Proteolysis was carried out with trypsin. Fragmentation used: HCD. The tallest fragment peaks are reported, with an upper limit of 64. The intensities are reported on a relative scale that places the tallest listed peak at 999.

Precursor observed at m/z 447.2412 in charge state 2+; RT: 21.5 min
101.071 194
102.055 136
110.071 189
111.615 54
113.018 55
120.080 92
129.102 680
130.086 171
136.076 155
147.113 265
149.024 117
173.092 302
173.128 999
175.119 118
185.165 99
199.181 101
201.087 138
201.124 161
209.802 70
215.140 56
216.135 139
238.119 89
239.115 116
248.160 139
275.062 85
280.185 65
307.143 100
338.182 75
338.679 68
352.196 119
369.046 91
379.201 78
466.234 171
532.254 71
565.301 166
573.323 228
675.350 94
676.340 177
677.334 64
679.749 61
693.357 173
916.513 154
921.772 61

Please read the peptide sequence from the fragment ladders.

Precursor record: m/z 447.2412 | charge 2+ | neutral mass 892.468 Da.

y series read C-terminus first; origin at water plus a proton (19.018):
y1 147.113: +128.095 = K
y2 248.160: +101.047 = T
y3 379.201: +131.041 = M
y4 466.234: +87.033 = S
y5 565.301: +99.067 = V
y6 693.357: +128.056 = Q
Interval from the last y ion to the full peptide (MH+): 200.12 = a mass that would fit L/I + S, or T + V

These singly charged ions give only part of the sequence: (200.12 Da)QVSMTK.

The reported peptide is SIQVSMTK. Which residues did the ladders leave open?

- SI: calculated 200.116, observed 200.12
Its calculated mass is 892.469 Da, and the precursor gives 892.468.

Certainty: firm
Fragment matches:
mz,ion
101.071,imm Q
129.102,y1-H2O
130.086,y1-NH3
147.113,y1
173.128,a2
201.124,b2
248.160,y2
338.182,y6-H2O++
379.201,y3
466.234,y4
565.301,y5
675.350,y6-H2O
676.340,y6-NH3
693.357,y6